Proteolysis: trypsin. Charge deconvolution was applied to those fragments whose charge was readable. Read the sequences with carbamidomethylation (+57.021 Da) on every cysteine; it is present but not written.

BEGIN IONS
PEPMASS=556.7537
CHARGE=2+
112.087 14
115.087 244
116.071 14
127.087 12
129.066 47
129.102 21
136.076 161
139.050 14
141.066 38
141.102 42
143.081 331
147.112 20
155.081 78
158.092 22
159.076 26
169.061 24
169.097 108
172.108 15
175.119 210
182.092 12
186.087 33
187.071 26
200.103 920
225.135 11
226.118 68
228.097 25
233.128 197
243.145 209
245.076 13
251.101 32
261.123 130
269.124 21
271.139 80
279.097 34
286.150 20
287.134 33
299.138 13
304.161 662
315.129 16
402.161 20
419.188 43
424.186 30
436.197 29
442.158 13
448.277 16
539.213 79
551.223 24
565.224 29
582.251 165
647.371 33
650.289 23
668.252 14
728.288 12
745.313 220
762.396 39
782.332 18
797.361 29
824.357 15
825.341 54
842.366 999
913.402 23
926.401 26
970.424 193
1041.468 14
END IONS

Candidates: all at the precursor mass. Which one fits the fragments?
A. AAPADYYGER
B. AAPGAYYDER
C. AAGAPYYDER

Answer: C
Match counts for b and y ions: 5 for A, 8 for B and 12 for C.

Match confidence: 0.99
Annotated peaks:
175.119  y1
304.161  y2
419.188  y3
582.251  y4
745.313  y5
842.366  y6
913.402  y7
970.424  y8
1041.468  y9
143.081  b2
200.103  b3
271.139  b4
158.092  y1-NH3
286.150  y2-H2O
287.134  y2-NH3
402.161  y3-NH3
565.224  y4-NH3
728.288  y5-NH3
824.357  y6-H2O
825.341  y6-NH3
182.092  b3-H2O
115.087  a2
172.108  a3
243.145  a4
129.066  int AG
141.102  int AP-CO
169.097  int AP
226.118  int GAP
233.128  int PY-CO
245.076  int DE
251.101  int YD-CO
261.123  int PY
279.097  int YD
424.186  int PYY
442.158  int YYD
539.213  int PYYD
668.252  int PYYDE
112.087  imm. R-NH3
136.076  imm. Y